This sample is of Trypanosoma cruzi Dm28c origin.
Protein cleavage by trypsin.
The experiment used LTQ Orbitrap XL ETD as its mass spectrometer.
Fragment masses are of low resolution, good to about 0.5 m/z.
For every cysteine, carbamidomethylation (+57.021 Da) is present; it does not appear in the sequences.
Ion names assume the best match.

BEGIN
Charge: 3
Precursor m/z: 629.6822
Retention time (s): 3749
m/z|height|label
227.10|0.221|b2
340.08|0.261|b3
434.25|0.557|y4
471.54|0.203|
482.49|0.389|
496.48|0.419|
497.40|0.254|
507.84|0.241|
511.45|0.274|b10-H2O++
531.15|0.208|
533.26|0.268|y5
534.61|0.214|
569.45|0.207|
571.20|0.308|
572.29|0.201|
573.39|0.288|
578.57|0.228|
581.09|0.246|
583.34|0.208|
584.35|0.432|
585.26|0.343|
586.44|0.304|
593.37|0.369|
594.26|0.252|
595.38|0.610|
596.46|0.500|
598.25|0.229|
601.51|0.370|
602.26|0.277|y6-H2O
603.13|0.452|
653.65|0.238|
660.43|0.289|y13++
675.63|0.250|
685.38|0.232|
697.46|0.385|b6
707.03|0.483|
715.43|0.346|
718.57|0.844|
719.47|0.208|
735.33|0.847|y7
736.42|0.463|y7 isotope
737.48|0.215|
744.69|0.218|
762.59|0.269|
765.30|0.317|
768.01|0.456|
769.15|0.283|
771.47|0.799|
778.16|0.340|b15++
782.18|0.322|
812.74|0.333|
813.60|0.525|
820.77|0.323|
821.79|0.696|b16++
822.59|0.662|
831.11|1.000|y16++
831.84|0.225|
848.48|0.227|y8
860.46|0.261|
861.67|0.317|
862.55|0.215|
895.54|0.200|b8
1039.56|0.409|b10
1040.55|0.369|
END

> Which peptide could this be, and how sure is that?
1) ILLLDEPTSGLDSVTSVK [0.99]

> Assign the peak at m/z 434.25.
At m/z 434.25 the ion is y4, which denotes the last 4 residues (TSVK), charge 1+.

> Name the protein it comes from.
ABC transporter (TCDM_08166, V5D8T8), residues 234 to 251.

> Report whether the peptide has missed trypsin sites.
Count: 0.